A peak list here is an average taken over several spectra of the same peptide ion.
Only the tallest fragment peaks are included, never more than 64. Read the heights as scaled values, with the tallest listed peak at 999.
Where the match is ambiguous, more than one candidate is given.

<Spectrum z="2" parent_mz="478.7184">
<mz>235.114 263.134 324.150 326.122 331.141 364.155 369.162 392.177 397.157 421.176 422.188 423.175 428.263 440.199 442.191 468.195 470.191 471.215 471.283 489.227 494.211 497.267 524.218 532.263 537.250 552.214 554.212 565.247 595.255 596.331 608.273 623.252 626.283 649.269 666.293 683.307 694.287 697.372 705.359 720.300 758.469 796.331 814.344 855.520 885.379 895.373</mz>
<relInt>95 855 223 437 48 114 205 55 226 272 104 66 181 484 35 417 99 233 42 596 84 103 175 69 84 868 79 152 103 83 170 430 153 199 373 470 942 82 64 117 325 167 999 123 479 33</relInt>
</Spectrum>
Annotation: y2 +PF at 263.134, y3 +E at 392.177, y4 +P at 489.227, y5 +H at 626.283, y6 +G at 683.307, y7 +M at 814.344, y8 +A at 885.379, b4 at 331.141, b5 +H at 468.195, b6 +P at 565.247, b7 +E at 694.287, y4-H2O at 471.215, y5-H2O at 608.273, y7-H2O at 796.331, a5 at 440.199, a6 at 537.250, a7 at 666.293, HP internal at 235.114, PEP internal at 324.150, MGH internal at 326.122, HPE internal at 364.155, AMGH internal at 397.157, GHPE internal at 421.176, MGHP internal at 423.175
Peptide: AAMGHPEPF - confident, 99%
Mods: none
Elemental formula: C43H61N11O12S

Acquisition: The sample was obtained from Zea mays. Fragmentation method: CID.